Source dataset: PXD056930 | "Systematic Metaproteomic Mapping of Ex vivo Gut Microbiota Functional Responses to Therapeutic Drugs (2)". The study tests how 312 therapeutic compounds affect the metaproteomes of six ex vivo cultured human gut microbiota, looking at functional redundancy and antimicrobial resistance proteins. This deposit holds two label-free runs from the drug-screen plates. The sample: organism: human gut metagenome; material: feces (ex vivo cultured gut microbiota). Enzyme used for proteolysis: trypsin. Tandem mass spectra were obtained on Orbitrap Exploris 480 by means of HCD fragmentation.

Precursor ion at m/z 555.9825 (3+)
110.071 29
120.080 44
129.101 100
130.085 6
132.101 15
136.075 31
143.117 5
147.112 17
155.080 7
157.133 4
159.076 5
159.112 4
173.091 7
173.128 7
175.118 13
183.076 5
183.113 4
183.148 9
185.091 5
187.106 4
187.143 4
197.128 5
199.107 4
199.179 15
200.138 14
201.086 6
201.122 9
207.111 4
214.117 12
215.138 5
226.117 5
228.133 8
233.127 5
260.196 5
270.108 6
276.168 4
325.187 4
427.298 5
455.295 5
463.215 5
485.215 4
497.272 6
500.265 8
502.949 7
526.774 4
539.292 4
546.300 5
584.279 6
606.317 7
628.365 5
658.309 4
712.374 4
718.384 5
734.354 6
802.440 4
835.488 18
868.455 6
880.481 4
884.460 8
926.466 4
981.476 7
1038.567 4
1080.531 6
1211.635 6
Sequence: KVNIPSYHVKPGDVI
Match probability: 0.90
Mods: none; Chemical formula: C77H124N20O21; Theoretical neutral mass: 1664.9250 Da; Mass error: +0.4 ppm; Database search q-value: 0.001; Observed mass: 1664.926 Da; Order not fixed by the main ion series: K1-I4, P5-Y7, H8-V9, P11-D13
Ion assignments: y1 +I at 132.101 | y5 at 500.265 | y6 +K at 628.365 | y11 at 1211.635 | y11^2 at 606.317 | b4 at 455.295 | b7 +PSY at 802.440 | b9 +HV at 1038.567 | b13^2 at 718.384 | b3-NH3 at 325.187 | a4 at 427.298 | int PGD at 270.108 | int PSYH at 485.215 | int PSYHV at 584.279 | int PSYHVK at 712.374 | immonium H at 110.071 | immonium Y at 136.075